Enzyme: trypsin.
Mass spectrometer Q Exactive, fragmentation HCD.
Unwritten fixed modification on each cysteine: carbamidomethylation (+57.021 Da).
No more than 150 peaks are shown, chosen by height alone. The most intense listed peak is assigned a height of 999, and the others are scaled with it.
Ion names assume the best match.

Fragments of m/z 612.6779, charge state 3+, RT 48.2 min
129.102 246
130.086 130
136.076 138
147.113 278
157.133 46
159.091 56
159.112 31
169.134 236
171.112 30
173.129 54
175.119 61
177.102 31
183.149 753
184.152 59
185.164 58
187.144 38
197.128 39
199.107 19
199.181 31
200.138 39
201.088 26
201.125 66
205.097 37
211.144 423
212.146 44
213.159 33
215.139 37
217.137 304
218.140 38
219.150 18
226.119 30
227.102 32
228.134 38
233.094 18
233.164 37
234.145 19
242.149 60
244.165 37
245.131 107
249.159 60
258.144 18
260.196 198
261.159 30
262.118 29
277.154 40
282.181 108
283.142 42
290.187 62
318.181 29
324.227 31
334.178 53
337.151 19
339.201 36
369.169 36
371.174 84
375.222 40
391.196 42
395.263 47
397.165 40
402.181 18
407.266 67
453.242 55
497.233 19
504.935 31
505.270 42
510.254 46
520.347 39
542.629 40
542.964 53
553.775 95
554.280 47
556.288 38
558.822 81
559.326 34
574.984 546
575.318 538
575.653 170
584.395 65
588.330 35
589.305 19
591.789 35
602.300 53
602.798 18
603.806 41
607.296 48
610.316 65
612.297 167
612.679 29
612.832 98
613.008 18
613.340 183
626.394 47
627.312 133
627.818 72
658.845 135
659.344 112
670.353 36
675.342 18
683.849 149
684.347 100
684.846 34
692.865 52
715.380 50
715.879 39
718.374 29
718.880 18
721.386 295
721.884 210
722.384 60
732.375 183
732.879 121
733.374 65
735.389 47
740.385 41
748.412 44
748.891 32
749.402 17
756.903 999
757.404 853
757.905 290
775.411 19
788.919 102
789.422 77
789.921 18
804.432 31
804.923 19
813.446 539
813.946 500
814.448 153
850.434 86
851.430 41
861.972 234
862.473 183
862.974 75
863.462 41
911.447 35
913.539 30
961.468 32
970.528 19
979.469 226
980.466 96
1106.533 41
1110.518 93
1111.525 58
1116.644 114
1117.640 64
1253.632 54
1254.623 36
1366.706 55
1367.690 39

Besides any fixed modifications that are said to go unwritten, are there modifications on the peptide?
No, nothing to report.

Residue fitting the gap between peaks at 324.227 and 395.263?
Peak-to-peak difference 71.036; matches alanine (A), residue mass 71.037.

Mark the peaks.
y1 +K = 147.113; y2 +I = 260.196; y3 +F = 407.266; y4 +L = 520.347; y9 = 1116.644; y9^2+ = 558.822; y11^2+ +MH = 692.865; y12^2+ +G = 721.386; y13^2+ +A = 756.903; y13^3+ = 504.935; y14^2+ +I = 813.446; y14^3+ = 542.629; y15^2+ +P = 861.972; y15^3+ = 574.984; b2 +LP = 211.144; b3 +I = 324.227; b4 +A = 395.263; b12^2+ = 658.845; b13^2+ +L = 715.380; b14^2+ +F = 788.919; y1-H2O = 129.102; y1-NH3 = 130.086; y14-H2O^2+ = 804.432; y14-NH3^2+ = 804.923; a2 = 183.149; prec^3+ = 612.679; LF-CO internal = 233.164; IAG internal = 242.149; LF internal = 261.159; PIA internal = 282.181; PIAG internal = 339.201; AGMH internal = 397.165; a2 iso1 = 184.152; b2 iso1 = 212.146; y13^3+ iso1 = 505.270; y14^3+ iso1 = 542.964; y9^2+ iso1 = 559.326; y15^3+ iso1 = 575.318; y15^3+ iso2 = 575.653; prec^3+ iso1 = 613.008; b12^2+ iso1 = 659.344; b13^2+ iso1 = 715.879; y12^2+ iso1 = 721.884; y12^2+ iso2 = 722.384; y13^2+ iso1 = 757.404; y13^2+ iso2 = 757.905; b14^2+ iso1 = 789.422; b14^2+ iso2 = 789.921; y14^2+ iso1 = 813.946; y14^2+ iso2 = 814.448; y15^2+ iso1 = 862.473; y15^2+ iso2 = 862.974; y9 iso1 = 1117.640

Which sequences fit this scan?
- LPIAGMHPDRVELFIK | confident, 99%